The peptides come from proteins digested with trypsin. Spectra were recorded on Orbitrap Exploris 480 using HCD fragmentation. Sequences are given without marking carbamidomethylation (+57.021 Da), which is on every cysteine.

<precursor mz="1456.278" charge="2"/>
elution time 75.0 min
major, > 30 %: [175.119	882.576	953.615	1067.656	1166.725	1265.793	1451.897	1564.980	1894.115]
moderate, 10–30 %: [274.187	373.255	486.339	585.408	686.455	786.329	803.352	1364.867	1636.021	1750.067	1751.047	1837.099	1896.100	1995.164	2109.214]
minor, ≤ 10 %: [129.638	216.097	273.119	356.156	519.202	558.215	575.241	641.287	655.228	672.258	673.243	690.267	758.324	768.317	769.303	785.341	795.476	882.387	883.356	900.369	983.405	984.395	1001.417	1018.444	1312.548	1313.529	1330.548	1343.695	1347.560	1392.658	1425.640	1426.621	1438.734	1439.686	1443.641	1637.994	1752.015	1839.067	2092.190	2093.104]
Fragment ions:
m/z 175.119: y1+ +R
m/z 274.187: y2+ +V
m/z 373.255: y3+ +V
m/z 486.339: y4+ +I
m/z 585.408: y5+ +V
m/z 686.455: y6+ +T
m/z 882.576: y8+ +PV
m/z 953.615: y9+ +A
m/z 1067.656: y10+ +N
m/z 1166.725: y11+ +V
m/z 1265.793: y12+ +V
m/z 1364.867: y13+ +V
m/z 1451.897: y14+ +S
m/z 1564.980: y15+ +L
m/z 1636.021: y16+ +A
m/z 1750.067: y17+ +N
m/z 1837.099: y18+ +S
m/z 1894.115: y19+ +G
m/z 1995.164: y20+ +T
m/z 2109.214: y21+ +N
m/z 273.119: b3+ +GNT
m/z 575.241: b6+ +TNS
m/z 690.267: b7+ +D
m/z 803.352: b8+ +I
m/z 1018.444: b10+ +NT
m/z 2092.190: y21-NH3+
m/z 356.156: b4-H2O+
m/z 558.215: b6-NH3+
m/z 672.258: b7-H2O+
m/z 673.243: b7-NH3+
m/z 785.341: b8-H2O+
m/z 786.329: b8-NH3+
m/z 900.369: b9-NH3+
m/z 1001.417: b10-NH3+
m/z 1330.548: b14-NH3+
m/z 1443.641: b15-NH3+
m/z 216.097: NT internal
Peptide matches:
1. GNTTNSDINTGSNALSVVVNAPVTVIVVR (secure)
Monoisotopic mass: 2910.5411 Da | Intensity explained: 85% | Backbone bonds with an ion: 23 of 28 | Order not fixed by the main ion series: G1-T3, T4-S6, P22-V23